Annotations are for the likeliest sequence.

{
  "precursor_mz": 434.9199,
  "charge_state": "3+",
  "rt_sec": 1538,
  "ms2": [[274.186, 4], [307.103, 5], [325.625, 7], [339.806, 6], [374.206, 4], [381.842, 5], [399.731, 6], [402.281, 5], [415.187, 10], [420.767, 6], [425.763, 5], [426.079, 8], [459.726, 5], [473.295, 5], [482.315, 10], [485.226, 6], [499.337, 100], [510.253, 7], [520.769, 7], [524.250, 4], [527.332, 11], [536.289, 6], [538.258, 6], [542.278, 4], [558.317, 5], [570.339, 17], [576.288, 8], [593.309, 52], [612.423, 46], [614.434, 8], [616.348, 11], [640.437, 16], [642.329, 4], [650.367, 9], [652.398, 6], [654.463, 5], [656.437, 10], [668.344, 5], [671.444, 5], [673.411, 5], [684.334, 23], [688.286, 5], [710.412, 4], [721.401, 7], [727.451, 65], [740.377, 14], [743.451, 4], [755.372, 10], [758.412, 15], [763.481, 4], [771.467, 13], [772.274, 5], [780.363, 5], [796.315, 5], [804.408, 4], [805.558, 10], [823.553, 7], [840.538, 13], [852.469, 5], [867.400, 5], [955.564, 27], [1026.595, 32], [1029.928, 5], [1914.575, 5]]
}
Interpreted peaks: {"y3": 402.281, "y4": 499.337, "y5": 612.423, "y6": 727.451, "y7": 840.538, "y7 2+": 420.767, "y8": 955.564, "y9": 1026.595, "y10 2+": 570.339, "b7": 804.408, "y4-NH3": 482.315, "y6-NH3": 710.412}
First choice: YIADLDIPVKR (confidence 99%)
Formula: C60H99N15O17
Theoretical neutral mass: 1301.7343 Da
Matched intensity: 44%
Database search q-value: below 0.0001
Observed mass: 1301.738 Da
Stretches of unproven order: V9-R11

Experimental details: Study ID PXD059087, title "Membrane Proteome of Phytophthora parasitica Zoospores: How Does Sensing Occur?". Sample: Phytophthora nicotianae. The sample: material: zoospore flagella membrane fraction; time: zoospore stage; medium: V8 liquid medium, then 2% water agar for 7 days, zoospores released in water; extract: membrane-enriched (Mem-PER), SDS-PAGE gel band in-gel tryptic digest. Proteins were proteolysed with trypsin. The mass spectrometer used for acquisition was timsTOF Pro.